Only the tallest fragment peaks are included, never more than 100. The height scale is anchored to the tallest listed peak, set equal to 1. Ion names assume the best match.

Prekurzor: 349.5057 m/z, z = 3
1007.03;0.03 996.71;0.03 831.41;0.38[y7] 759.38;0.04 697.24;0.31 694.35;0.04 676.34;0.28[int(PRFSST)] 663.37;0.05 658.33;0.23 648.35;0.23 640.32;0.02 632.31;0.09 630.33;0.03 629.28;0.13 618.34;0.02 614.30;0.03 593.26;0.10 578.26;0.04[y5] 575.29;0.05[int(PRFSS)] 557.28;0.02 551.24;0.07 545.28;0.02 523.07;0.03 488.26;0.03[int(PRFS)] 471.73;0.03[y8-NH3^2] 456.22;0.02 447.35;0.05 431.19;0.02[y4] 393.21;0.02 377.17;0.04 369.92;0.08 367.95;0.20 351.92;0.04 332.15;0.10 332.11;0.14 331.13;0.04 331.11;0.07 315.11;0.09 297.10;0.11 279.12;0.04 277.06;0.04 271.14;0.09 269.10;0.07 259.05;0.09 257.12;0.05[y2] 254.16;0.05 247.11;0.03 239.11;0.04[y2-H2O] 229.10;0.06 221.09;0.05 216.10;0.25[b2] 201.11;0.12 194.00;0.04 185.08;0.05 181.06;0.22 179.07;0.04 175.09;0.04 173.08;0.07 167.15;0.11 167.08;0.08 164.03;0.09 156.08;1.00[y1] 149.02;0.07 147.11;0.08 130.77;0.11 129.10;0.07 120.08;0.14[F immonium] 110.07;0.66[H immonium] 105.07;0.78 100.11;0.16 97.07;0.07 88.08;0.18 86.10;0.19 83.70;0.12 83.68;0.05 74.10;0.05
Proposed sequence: SQPRFSSTH (near certain)
Calculated monoisotopic mass: 1045.4941 Da
Matched intensity: 34%
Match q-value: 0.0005
Order not fixed by the main ion series: S1-Q2, P3-R4

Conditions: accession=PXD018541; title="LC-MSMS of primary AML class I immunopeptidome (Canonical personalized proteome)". Material from Homo sapiens was analysed. Sample details: material: leukemic blasts; clinical group: acute myeloid leukemia; extract: MHC class I peptides. There was no protease digestion in this experiment. Spectra from Q Exactive HF.